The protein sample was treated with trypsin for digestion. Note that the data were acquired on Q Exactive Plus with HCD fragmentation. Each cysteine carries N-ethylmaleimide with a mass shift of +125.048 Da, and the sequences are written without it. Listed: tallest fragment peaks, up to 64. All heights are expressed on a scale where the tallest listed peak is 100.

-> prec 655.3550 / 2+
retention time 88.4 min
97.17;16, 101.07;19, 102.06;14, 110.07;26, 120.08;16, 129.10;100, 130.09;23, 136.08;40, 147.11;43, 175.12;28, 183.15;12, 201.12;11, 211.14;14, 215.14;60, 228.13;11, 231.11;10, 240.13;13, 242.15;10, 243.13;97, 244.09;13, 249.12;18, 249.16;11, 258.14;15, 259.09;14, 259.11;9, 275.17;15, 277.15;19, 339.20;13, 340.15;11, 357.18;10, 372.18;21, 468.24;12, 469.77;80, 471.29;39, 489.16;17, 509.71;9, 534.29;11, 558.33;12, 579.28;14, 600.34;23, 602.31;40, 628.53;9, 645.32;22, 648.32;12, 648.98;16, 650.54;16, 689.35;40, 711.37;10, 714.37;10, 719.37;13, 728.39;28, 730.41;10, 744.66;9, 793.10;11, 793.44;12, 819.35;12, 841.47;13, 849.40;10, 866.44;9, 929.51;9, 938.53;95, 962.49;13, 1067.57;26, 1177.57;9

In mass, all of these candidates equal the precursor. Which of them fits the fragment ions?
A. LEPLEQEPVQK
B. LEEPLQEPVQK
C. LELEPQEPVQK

Option: B; peptide: LEEPLQEPVQK. Matched ions (b and y): 8 for A, 12 for B and 8 for C.

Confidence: 99%
Fragment matches: y1 147.11, y2 275.17, y4 471.29, y5 600.34, y6 728.39, y7 841.47, y8 938.53, y8^2 469.77, y9 1067.57, y9^2 534.29, b2 243.13, b3 372.18, y1-18 129.10, y1-17 130.09, y2-17 258.14, y6-17 711.37, a2 215.14, internal PL-28 183.15, internal PL 211.14, internal VQ 228.13, internal LQ 242.15, internal EE 259.09, internal PLQ 339.20, internal EPLQ 468.24, imm Q 101.07, imm E 102.06